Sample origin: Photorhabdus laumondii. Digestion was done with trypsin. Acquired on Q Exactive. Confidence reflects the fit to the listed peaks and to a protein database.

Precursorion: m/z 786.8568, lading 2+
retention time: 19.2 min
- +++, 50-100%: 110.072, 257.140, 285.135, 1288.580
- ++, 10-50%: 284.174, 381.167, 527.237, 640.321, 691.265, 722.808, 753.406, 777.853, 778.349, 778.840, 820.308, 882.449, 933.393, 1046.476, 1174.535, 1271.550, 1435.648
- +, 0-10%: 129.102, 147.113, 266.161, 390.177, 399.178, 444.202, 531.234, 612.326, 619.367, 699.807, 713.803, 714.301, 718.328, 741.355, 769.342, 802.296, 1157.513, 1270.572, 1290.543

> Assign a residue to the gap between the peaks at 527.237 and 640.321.
The interval measures 113.084 and matches leucine or isoleucine (L/I), residue mass 113.084.

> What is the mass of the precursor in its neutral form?
M = (m/z − 1.00728) × 2 = 1571.699 Da.

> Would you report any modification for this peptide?
Yes. Modification entry: carbamidomethylation on C8 and carbamidomethylation on C10.

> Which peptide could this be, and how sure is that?
HFNQLIEC(cam)SC(cam)HK
Posterior probability: 0.99

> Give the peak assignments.
imm(H) at 110.072; y1-H2O at 129.102; y1 at 147.113; a2 at 257.140; y2-H2O at 266.161; y2 at 284.174; b2 at 285.135; b3-H2O at 381.167; internal FNQ at 390.177; b3 at 399.178; y3 at 444.202; b4 at 527.237; y4 at 531.234; a5 at 612.326; b5 at 640.321; y5 at 691.265; b11²⁺ at 713.803; b11²⁺ isotope at 714.301; y11²⁺ at 718.328; b6 at 753.406; parent-H2O²⁺ at 777.853; parent-NH3²⁺ at 778.349; parent-NH3²⁺ isotope at 778.840; y6-H2O at 802.296; y6 at 820.308; b7 at 882.449; y7 at 933.393; y8 at 1046.476; y9-NH3 at 1157.513; y9 at 1174.535; y10-H2O at 1270.572; y10 at 1288.580; y11 at 1435.648

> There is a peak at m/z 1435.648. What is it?
m/z 1435.648 is assigned as y11, that is, the last 11 residues (FNQLIECSCHK), charge 1+.

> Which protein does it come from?
Bifunctional chorismate mutase/prephenate dehydratase (pheA, A0A6L9JQ60), residues 126 to 137.